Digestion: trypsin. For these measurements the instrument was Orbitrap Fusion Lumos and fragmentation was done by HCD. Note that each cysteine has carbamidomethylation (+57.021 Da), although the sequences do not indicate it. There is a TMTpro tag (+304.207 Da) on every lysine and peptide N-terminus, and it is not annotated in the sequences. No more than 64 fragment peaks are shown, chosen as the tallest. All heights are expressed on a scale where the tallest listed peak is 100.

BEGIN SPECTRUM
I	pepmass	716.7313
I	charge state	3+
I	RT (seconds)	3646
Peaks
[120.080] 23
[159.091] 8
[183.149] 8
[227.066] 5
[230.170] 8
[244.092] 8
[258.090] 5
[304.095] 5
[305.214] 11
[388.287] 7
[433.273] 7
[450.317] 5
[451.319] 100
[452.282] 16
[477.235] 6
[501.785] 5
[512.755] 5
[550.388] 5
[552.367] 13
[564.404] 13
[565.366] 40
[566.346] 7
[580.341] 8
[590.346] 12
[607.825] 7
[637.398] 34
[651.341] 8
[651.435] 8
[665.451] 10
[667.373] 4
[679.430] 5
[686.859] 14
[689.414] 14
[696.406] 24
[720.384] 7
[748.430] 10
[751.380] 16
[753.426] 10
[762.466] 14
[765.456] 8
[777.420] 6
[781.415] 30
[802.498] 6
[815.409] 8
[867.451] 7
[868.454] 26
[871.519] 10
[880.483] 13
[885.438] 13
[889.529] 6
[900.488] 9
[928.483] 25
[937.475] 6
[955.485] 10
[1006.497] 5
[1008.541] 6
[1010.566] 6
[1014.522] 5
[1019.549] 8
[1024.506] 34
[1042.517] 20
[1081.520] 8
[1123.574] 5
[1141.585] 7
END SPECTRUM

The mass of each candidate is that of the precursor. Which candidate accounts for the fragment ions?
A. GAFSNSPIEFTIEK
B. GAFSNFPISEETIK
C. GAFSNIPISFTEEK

B: GAFSNFPISEETIK. Totals of matched b and y ions: 6 for A, 9 for B and 5 for C.

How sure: secure, 99%
Ions assigned: y(1)+ = 451.319; b(5)+ = 781.415; b(6)+ = 928.483; imm. F = 120.080; y(2)+ = 564.404; cleaved tag = 305.214; a(5)+ = 753.426; y(3)+ = 665.451; a(6)+ = 900.488; b(3)+ = 580.341; b(2)+ = 433.273; y(6)+ = 1010.566; b(4)+ = 667.373